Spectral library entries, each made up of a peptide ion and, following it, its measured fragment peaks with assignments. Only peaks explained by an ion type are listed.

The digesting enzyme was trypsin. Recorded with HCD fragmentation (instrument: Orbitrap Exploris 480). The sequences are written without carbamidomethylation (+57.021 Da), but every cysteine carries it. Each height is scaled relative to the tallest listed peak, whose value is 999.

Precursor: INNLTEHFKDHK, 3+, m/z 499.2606
(102.05,138) (imm E);(110.07,527) (imm H);(120.08,144) (imm F);(129.10,999) (y1-H2O);(130.09,213) (y1-NH3);
(147.11,507) (y1);(200.14,181) (a2);(211.11,148) (b2-NH3);(228.13,268) (b2);(266.16,91) (y2-H2O);
(284.17,268) (y2);(325.15,98) (b3-NH3);(634.82,143) (y10++);(691.84,223) (y11++);(1041.51,93) (y8)
Posterior probability: 99%

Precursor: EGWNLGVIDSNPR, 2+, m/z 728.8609
(102.06,40) (a1);(143.12,37) (internal LG-CO);(159.09,392) (imm W);(171.11,32) (internal LG);(175.12,67) (y1);
(200.14,40) (internal NL-CO);(228.14,46) (internal NL);(272.17,110) (y2);(301.13,75) (internal WN);(355.14,54) (b3-H2O);
(373.15,53) (b3);(469.18,76) (b4-H2O);(473.25,137) (y4);(487.19,77) (b4);(572.28,52) (a5);
(582.26,101) (b5-H2O);(588.27,167) (y5);(600.28,73) (b5);(701.36,410) (y6);(800.42,153) (y7);
(857.45,999) (y8);(970.53,236) (y9);(1084.57,192) (y10)
Posterior probability: 99%

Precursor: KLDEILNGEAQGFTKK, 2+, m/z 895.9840
(101.11,89) (a1);(129.10,999) (y1-H2O);(147.11,192) (y1);(230.15,275) (internal TK);(242.19,114) (b2);
(275.21,212) (y2);(357.21,352) (b3);(358.16,185) (internal LDE);(376.25,302) (y3);(468.25,101) (b4-H2O);
(471.24,116) (internal LDEI);(486.26,205) (b4);(523.32,106) (y4);(571.34,330) (a5);(580.35,251) (y5);
(581.33,170) (b5-H2O);(599.34,610) (b5);(708.40,219) (y6);(712.42,522) (b6);(775.40,197) (y14++);
(779.45,249) (y7);(809.44,111) (b7-NH3);(826.48,215) (b7);(831.93,194) (y15++);(886.99,277) (precursor-H2O++);
(887.49,759) (precursor-NH3++);(908.48,118) (y8);(965.50,521) (y9);(1012.53,187) (b9);(1062.52,94) (y10-NH3);
(1079.55,957) (y10);(1083.57,123) (b10);(1192.63,974) (y11);(1211.63,187) (b11);(1268.66,86) (b12);
(1305.71,282) (y12);(1415.71,205) (b13);(1416.73,187) (y13-H2O);(1417.72,123) (y13-NH3);(1434.75,300) (y13);
(1516.76,199) (b14);(1549.79,268) (y14);(1662.88,127) (y15)
Posterior probability: 99%